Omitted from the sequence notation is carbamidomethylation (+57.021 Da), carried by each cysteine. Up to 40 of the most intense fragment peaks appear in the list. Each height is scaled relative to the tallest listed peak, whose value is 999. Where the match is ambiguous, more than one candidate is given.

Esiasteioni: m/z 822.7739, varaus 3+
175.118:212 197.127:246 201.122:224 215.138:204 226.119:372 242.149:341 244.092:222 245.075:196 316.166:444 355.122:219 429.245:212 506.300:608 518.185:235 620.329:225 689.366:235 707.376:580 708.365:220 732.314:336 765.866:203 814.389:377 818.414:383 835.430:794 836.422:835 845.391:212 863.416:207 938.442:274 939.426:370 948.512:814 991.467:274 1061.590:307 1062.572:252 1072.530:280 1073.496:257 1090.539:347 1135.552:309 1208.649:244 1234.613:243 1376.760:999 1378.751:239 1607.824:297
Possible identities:
1. ENEYLTLQVPAFLLQSNPYVK (secure)
Mods: none
Elemental formula: C115H176N26O34
Monoisotopic mass: 2465.2842 Da
Precursor error: +6.3 ppm
Matched intensity: 65%
Precursor neutral mass: 2465.300 Da
Order not shown by the fragments: E1-N2, E3-L7, P10-A11, P18-K21
Marked peaks: 197.127 (internal VP), 215.138 (internal LT), 242.149 (internal LQ), 244.092 (b2+), 316.166 (internal PAF), 355.122 (b3-H2O+), 506.300 (y4+), 518.185 (b4-H2O+), 620.329 (y5+), 689.366 (y6-H2O+), 707.376 (y6+), 732.314 (b6-H2O+), 818.414 (y7-NH3+), 835.430 (y7+), 845.391 (b7-H2O+), 863.416 (b7+), 948.512 (y8+), 991.467 (b8+), 1061.590 (y9+), 1072.530 (b9-H2O+), 1073.496 (b9-NH3+), 1090.539 (b9+), 1208.649 (y10+), 1376.760 (y12+)

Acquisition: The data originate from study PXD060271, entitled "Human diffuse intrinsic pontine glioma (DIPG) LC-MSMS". Source organism: Homo sapiens. Whole cell lysates pulled down with anti-Flag affinity gel; eluates run on SDS-PAGE, Coomassie-stained, all bands excised and in-gel digested; LC-MS/MS on Q Exactive HF; proteins searched against human UniProt at 1% FDR. Conditions of this sample: material: cells; extract: anti-Flag immunoprecipitation. The peptides come from proteins digested with trypsin. Data were collected with HCD fragmentation on Q Exactive HF.